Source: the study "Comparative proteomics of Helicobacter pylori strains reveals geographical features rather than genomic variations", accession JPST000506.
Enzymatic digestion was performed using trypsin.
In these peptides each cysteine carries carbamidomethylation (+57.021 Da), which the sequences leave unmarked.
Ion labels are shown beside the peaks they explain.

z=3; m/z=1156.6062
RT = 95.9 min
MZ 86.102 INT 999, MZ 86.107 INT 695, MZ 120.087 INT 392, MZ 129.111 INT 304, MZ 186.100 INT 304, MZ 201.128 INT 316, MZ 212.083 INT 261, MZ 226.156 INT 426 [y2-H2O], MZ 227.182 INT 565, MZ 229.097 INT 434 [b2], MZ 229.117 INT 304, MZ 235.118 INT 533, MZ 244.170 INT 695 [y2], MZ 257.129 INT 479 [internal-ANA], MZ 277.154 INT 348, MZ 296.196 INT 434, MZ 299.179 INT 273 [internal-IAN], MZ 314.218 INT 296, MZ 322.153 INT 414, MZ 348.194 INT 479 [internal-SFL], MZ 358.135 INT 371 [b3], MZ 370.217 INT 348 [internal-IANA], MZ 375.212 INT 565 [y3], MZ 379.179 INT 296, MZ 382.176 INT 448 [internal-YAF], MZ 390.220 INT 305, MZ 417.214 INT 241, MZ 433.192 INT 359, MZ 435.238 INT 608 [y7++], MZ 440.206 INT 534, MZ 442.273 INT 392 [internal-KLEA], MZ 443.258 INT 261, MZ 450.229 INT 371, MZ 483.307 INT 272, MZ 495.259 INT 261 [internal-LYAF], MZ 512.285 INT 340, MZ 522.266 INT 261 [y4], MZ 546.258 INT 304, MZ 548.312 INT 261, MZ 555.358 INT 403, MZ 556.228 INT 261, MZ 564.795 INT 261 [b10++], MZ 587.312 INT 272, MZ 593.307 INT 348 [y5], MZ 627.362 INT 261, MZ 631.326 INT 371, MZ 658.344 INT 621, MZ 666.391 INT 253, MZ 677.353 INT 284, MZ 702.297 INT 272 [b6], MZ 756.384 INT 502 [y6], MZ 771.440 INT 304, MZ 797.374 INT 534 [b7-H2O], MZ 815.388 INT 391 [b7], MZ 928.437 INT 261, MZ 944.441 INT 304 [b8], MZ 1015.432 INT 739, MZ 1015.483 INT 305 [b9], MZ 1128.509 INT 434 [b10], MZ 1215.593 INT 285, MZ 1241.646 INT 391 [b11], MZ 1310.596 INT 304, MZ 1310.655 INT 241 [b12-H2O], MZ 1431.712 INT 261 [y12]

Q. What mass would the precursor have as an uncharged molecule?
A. From (m/z − 1.00728) × 3 we get 3466.797 Da.

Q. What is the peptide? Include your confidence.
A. NNESEKLEALLSLIANALLQSSFLLYAFMPK (confident)

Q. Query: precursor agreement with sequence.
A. A theoretical m/z of 1156.6213 puts the error at -13.1 ppm.

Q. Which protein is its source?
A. Methionine--tRNA ligase (metG, P56127, Helicobacter pylori), residues 437 to 467.

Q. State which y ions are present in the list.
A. y2, y3, y4, y5, y6, y7 and y12.